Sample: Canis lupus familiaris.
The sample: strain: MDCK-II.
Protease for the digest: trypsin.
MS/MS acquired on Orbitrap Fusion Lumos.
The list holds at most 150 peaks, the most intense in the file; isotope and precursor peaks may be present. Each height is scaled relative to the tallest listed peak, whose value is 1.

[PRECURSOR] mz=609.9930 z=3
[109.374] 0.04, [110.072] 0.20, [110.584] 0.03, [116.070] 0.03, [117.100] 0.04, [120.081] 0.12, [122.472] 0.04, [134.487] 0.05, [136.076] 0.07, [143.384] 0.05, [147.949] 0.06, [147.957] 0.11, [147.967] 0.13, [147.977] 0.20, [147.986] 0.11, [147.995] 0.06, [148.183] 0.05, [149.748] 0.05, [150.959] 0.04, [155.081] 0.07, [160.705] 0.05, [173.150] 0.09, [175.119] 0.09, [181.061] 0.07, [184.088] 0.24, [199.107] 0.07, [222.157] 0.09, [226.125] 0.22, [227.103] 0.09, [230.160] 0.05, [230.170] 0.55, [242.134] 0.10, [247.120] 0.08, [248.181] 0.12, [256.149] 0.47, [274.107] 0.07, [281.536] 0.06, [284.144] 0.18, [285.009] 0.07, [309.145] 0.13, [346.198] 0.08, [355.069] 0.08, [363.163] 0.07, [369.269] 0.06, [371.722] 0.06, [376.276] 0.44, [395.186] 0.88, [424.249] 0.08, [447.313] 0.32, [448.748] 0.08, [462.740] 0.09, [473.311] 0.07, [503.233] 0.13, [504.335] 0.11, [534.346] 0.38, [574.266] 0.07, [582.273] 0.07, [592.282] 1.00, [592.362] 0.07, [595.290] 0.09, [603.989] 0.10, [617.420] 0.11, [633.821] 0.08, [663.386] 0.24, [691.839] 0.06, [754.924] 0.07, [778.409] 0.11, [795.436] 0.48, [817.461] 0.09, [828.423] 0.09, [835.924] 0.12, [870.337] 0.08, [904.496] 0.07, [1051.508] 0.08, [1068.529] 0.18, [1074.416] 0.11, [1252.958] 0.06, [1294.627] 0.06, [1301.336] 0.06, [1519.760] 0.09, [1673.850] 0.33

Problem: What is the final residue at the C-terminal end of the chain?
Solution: Lysine, i.e. K.

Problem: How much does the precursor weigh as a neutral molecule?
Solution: That works out to 1826.957 Da: (m/z − 1.00728) × 3.

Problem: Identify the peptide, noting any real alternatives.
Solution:
  (tmt)-FRFDESGPESAK(tmt) (very strong)

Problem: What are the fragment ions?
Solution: y1 (376.276), y2 (447.313), y3 (534.346), y4 (663.386), y6 (817.461), y7 (904.496), b4 (795.436), b5++ (462.740), b7 (1068.529), b9 (1294.627), y5-H2O++ (371.722), b4-NH3 (778.409), b7-NH3 (1051.508), precursor-H2O+++ (603.989), imm F (120.081), cleaved tag (230.170)

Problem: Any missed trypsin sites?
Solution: It contains 1, located after R2.

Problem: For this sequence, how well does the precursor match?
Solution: Computed m/z 609.9929, giving +0.2 ppm error.

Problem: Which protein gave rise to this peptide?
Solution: Myotubularin-related protein 10 (MTMR10, A0A8C0T5R0), residues 146 to 157.